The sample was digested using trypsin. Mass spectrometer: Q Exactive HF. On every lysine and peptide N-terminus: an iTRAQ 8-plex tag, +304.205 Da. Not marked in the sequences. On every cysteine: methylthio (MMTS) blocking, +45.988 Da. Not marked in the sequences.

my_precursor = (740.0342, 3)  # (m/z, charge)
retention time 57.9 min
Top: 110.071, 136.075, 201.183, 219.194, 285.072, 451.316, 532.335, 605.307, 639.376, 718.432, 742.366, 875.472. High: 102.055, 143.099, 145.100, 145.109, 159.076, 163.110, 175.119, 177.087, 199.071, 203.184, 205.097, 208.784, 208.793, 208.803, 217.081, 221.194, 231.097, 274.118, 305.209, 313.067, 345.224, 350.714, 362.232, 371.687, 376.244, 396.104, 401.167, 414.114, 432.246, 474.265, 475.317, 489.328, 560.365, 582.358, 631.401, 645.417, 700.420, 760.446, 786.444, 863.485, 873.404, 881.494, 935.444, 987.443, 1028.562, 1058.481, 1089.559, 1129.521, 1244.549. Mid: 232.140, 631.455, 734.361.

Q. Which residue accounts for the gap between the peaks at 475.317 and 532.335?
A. The observed gap, 57.018, agrees with the residue mass of glycine (G), 57.021.

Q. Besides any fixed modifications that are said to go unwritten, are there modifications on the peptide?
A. No, there is none to report.

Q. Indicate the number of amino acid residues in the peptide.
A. Its length is 18 residues.

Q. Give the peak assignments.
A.
102.055 → imm(E)
110.071 → imm(H)
175.119 → y1
232.140 → y2
305.209 → cleaved tag
345.224 → y3
362.232 → b1
371.687 → y6^2+
401.167 → internal GLDD
474.265 → y4
475.317 → b2
532.335 → b3
605.307 → y5
645.417 → b4
734.361 → precursor-17^3+
742.366 → y6
760.446 → b5
873.404 → y7
875.472 → b6
987.443 → y8
1058.481 → y9
1089.559 → b8
1129.521 → y10
1244.549 → y11

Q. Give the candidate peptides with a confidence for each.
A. GLGLDDVDAANMHMEIGR
Confidence: 0.99
Next best: none in contention

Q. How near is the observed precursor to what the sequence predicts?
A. The calculated value is m/z 740.0348, and the resulting error is -0.8 ppm.

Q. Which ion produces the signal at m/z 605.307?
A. The peak at m/z 605.307 comes from y5, that is, the last 5 residues (MEIGR), charge 1+.

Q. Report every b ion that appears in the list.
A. b1, b2, b3, b4, b5, b6 and b8.

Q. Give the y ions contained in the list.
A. y1, y2, y3, y4, y5, y6, y7, y8, y9, y10 and y11.